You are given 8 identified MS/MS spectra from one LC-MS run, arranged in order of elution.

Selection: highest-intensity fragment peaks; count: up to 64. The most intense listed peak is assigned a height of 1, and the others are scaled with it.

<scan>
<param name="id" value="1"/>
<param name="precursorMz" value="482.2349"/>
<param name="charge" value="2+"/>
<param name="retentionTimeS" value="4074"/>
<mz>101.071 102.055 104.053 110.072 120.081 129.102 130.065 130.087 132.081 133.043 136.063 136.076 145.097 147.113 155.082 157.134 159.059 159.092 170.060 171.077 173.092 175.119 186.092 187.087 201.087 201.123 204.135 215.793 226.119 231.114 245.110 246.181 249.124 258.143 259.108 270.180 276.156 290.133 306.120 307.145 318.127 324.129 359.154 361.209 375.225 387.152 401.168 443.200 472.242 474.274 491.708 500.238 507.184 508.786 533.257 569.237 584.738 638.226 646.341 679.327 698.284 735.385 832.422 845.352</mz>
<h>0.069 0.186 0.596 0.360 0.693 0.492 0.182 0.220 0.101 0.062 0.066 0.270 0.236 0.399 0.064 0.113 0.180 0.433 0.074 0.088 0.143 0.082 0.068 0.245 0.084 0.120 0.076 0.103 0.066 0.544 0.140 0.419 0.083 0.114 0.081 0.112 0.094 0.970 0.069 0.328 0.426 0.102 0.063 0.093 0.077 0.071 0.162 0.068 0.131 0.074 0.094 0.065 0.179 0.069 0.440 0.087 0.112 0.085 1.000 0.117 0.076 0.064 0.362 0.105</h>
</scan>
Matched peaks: [(147.113, "y1+"), (246.181, "y2+"), (361.209, "y3+"), (533.257, "y5+"), (646.341, "y6+"), (832.422, "y7+"), (318.127, "b2+"), (129.102, "y1-H2O+"), (130.087, "y1-NH3+"), (290.133, "a2+"), (387.152, "internal-GDDV"), (401.168, "internal-LGDD"), (104.053, "M immonium"), (159.092, "W immonium")]
Assignment: MWLGDDVK
Estimated confidence: 0.99
Intensity explained: 47%
Bond coverage: 6 of 7
Source protein: Bifunctional UDP-N-acetylglucosamine 2-epimerase/N-acetylmannosamine kinase (Gne, Q91WG8)

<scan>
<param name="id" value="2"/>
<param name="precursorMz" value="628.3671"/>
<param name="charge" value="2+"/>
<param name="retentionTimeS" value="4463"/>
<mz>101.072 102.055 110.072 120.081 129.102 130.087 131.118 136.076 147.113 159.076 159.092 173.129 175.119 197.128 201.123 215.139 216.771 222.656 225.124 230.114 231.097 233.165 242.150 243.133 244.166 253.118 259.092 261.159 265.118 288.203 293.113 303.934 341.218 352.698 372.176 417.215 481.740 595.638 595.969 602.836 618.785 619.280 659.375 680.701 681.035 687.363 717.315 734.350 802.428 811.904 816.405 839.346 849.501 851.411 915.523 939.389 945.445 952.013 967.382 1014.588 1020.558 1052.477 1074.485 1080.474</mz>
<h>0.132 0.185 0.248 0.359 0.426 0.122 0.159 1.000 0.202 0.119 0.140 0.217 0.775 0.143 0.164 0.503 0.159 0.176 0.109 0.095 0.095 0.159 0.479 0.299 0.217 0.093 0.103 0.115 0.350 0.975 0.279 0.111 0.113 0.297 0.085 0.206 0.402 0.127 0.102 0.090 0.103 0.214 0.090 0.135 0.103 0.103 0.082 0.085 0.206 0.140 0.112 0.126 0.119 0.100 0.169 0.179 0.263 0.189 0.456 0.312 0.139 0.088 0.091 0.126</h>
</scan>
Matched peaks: [(147.113, "y1+"), (802.428, "y7+"), (915.523, "y8+"), (1014.588, "y9+"), (242.150, "b2+"), (341.218, "b3+"), (129.102, "y1-H2O+"), (130.087, "y1-NH3+"), (225.124, "b2-NH3+"), (101.072, "Q immonium"), (102.055, "E immonium")]
Assignment: LQVLEEGQVLK
Estimated confidence: 0.90
Intensity explained: 18%
Bond coverage: 4 of 10
Source protein: Hemicentin-2 (Hmcn2, A2AJ76)

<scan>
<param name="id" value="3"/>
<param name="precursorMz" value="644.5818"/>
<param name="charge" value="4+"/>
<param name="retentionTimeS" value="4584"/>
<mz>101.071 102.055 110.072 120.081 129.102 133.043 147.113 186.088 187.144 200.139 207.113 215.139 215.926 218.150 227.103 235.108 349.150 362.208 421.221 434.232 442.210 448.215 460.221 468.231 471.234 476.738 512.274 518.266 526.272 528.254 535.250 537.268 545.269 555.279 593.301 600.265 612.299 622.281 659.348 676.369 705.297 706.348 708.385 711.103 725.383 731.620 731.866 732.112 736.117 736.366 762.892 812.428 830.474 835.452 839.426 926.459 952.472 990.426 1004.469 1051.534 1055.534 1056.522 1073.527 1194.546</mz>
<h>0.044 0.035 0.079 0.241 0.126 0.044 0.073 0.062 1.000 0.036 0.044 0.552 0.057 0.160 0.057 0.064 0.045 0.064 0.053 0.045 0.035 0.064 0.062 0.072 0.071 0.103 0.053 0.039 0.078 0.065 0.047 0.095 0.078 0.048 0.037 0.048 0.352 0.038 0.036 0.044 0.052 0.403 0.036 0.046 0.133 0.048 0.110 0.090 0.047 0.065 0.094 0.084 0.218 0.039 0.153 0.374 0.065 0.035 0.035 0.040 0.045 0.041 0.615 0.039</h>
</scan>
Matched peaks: [(147.113, "y1+"), (218.150, "y2+"), (812.428, "y7+"), (593.301, "y10++"), (706.348, "y12++"), (471.234, "y12+++"), (762.892, "y13++"), (952.472, "b8+"), (476.738, "b8++"), (1051.534, "b9+"), (526.272, "b9++"), (129.102, "y1-H2O+"), (200.139, "y2-H2O+"), (101.071, "Q immonium"), (102.055, "E immonium"), (110.072, "H immonium"), (133.043, "C(cam) immonium")]
Assignment: HKLVC(cam)EGQVLPEMEIHLQTDAK
Estimated confidence: 0.90
Intensity explained: 22%
Bond coverage: 7 of 21
Source protein: Heat shock protein 75 kDa, mitochondrial (Trap1, Q9CQN1)
Probable second peptide in the scan: TLFSNLGSSYAK [z=2] - b2+ 215.139, b3+ 362.208, y5+ 555.279, y6+ 612.299, b6+ 676.369, y7+ 725.383, y8+ 839.426, y9+ 926.459, y10+ 1073.527

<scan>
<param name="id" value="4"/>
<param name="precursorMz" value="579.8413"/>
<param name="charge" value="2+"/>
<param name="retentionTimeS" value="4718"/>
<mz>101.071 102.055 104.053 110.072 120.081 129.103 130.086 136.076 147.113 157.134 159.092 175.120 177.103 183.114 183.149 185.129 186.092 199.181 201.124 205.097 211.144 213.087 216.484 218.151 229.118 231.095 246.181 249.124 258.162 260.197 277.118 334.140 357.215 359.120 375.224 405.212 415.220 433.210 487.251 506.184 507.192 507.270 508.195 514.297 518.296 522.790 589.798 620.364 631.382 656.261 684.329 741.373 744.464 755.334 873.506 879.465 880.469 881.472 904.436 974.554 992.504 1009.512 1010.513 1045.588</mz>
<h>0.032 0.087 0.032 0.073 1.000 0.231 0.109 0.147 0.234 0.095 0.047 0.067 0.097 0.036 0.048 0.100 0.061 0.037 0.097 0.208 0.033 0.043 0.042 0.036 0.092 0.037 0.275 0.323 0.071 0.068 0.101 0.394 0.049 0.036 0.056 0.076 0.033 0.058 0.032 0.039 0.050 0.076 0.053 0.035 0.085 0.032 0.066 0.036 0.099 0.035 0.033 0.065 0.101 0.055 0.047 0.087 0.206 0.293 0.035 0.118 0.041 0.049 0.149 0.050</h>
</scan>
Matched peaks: [(175.120, "y1+"), (405.212, "y3+"), (518.296, "y4+"), (631.382, "y5+"), (744.464, "y6+"), (873.506, "y7+"), (974.554, "y8+"), (1045.588, "y9+"), (185.129, "b2+"), (415.220, "b4+"), (514.297, "y9-H2O++"), (157.134, "a2+"), (102.055, "E immonium")]
Assignment: IATELLLTER
Estimated confidence: 0.90
Intensity explained: 15%
Bond coverage: 8 of 9
Source protein: FYVE, RhoGEF and PH domain-containing protein 4 (Fgd4, Q91ZT5)

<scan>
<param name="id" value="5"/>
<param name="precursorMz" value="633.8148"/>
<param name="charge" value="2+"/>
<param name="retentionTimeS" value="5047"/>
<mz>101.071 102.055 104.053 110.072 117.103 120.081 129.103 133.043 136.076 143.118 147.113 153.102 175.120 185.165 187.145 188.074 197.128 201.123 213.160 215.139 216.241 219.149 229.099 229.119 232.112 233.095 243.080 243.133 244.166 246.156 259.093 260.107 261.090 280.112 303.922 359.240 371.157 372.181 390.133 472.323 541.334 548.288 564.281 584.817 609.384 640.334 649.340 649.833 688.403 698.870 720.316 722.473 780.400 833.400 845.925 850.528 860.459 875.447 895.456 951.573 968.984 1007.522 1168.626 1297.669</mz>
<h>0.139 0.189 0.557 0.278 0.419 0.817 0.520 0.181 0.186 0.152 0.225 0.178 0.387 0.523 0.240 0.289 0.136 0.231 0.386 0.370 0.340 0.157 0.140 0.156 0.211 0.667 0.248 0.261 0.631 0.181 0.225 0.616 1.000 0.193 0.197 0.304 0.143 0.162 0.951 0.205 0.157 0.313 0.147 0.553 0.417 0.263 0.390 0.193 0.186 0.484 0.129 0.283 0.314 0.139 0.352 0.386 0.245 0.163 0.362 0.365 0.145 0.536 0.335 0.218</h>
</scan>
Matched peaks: [(147.113, "y1+"), (244.166, "y2+"), (541.334, "y5+"), (688.403, "y6+"), (860.459, "y8+"), (1007.522, "y9+"), (260.107, "b2+"), (129.103, "y1-H2O+"), (232.112, "a2+"), (120.081, "F immonium"), (133.043, "C(cam) immonium")]
Assignment: VC(cam)FGDFPTVPK
Estimated confidence: 0.99
Intensity explained: 21%
Bond coverage: 6 of 10
Source protein: Zinc phosphodiesterase ELAC protein 2 (Elac2, Q80Y81)
Probable second peptide in the scan: MEEIVEGC(cam)TGALHILAR [z=3] - y1+ 175.120, y2+ 246.156, b2+ 261.090, y3+ 359.240, b3+ 390.133, y4+ 472.323, y5+ 609.384, y6+ 722.473, y8+ 850.528, y9+ 951.573, y11+ 1168.626, y12+ 1297.669

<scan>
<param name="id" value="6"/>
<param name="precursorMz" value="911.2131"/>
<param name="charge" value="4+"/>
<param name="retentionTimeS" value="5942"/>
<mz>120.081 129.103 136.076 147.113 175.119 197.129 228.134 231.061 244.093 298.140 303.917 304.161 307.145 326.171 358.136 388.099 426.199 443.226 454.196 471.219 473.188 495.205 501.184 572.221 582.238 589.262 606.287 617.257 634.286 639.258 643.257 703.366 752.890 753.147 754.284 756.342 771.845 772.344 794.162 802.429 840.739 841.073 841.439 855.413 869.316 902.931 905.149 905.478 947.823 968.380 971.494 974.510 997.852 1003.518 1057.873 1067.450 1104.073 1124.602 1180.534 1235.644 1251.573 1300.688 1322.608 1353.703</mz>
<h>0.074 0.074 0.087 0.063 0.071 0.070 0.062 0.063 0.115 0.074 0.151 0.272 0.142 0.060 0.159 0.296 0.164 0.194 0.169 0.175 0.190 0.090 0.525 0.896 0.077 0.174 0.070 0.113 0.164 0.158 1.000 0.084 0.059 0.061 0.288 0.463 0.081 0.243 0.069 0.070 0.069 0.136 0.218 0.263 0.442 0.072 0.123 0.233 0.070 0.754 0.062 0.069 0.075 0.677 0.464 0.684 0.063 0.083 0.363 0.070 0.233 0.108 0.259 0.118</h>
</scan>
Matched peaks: [(175.119, "y1+"), (304.161, "y2+"), (703.366, "y6+"), (802.429, "y7+"), (841.439, "y15++"), (1003.518, "y26+++"), (1057.873, "y27+++"), (244.093, "b3+"), (358.136, "b4+"), (471.219, "b5+"), (634.286, "b6+"), (454.196, "b5-NH3+"), (617.257, "b6-NH3+"), (443.226, "a5+"), (606.287, "a6+"), (298.140, "internal-PAE"), (120.081, "F immonium"), (136.076, "Y immonium")]
Assignment: GGENIYPAELEDFFLKHPQVQEAQVVGVKDER
Estimated confidence: 0.90
Intensity explained: 25%
Bond coverage: 9 of 31
Source protein: Medium-chain acyl-CoA ligase ACSF2, mitochondrial (Acsf2, Q8VCW8)

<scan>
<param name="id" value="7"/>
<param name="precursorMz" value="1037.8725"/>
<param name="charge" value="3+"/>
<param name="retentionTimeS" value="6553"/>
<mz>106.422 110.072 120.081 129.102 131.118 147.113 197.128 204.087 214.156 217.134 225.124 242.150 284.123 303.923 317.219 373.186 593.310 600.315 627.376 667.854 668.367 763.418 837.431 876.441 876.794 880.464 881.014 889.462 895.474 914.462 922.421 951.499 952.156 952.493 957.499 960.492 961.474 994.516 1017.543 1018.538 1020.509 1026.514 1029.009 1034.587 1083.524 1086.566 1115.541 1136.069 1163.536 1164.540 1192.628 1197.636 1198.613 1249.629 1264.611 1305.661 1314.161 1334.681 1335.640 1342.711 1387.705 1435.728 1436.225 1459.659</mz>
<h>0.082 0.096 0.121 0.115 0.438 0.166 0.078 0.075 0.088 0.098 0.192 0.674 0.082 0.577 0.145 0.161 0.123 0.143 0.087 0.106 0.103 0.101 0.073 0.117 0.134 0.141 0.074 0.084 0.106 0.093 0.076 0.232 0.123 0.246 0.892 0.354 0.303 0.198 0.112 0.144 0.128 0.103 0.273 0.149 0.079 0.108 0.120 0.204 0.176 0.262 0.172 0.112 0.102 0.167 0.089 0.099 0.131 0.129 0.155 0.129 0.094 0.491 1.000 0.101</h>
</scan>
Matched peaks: [(147.113, "y1+"), (317.219, "y3+"), (1034.587, "y9+"), (1197.636, "y10+"), (667.854, "y11++"), (876.441, "y15++"), (960.492, "y17++"), (1029.009, "y18++"), (1136.069, "y20++"), (1249.629, "y22++"), (1435.728, "y25++"), (242.150, "b2+"), (1192.628, "b10+"), (889.462, "b16++"), (129.102, "y1-H2O+"), (1017.543, "y9-NH3+"), (951.499, "y17-H2O++"), (1020.509, "y18-NH3++"), (225.124, "b2-NH3+"), (1342.711, "b12-H2O+"), (880.464, "b16-H2O++"), (214.156, "a2+"), (373.186, "internal-QPF"), (600.315, "internal-PFQNL"), (110.072, "H immonium"), (120.081, "F immonium"), (1436.225, "y25++ isotope")]
Assignment: IQPFQNLTLHPAC(cam)SGLHYSLQLFEGLK
Estimated confidence: 0.90
Intensity explained: 49%
Bond coverage: 11 of 26

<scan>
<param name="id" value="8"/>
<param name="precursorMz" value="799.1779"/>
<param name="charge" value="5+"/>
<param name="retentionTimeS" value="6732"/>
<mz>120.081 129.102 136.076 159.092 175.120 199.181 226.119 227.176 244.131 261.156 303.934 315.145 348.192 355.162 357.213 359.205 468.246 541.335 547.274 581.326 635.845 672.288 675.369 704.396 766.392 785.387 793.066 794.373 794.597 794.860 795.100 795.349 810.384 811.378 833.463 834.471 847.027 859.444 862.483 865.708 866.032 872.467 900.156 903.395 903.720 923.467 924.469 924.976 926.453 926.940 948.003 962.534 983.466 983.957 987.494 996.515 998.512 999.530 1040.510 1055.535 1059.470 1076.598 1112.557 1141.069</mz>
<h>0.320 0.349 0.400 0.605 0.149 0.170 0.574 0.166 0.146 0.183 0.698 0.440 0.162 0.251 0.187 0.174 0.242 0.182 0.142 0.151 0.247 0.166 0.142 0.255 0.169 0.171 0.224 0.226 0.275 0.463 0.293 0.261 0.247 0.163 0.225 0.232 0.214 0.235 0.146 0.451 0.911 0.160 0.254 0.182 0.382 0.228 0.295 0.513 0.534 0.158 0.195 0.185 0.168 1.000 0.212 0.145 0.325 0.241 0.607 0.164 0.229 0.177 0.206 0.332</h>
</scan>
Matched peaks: [(175.120, "y1+"), (672.288, "y5+"), (785.387, "y6+"), (794.373, "y13++"), (865.708, "y21+++"), (903.395, "y22+++"), (244.131, "b3+"), (357.213, "b4+"), (541.335, "b6+"), (704.396, "b7+"), (226.119, "b3-H2O+"), (120.081, "F immonium"), (136.076, "Y immonium")]
Assignment: ATAILAYLPQELLGTSC(cam)YEYFHQDDIGHLAEC(cam)HR
Estimated confidence: 0.90
Intensity explained: 19%
Bond coverage: 10 of 33

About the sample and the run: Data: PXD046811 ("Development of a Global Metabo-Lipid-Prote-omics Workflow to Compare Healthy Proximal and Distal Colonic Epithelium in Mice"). Sample organism: Mus musculus. The sample: genotype: wild type; health: healthy. The proteins had been digested by trypsin. Fragmentation by HCD; spectra measured on Q Exactive HF-X.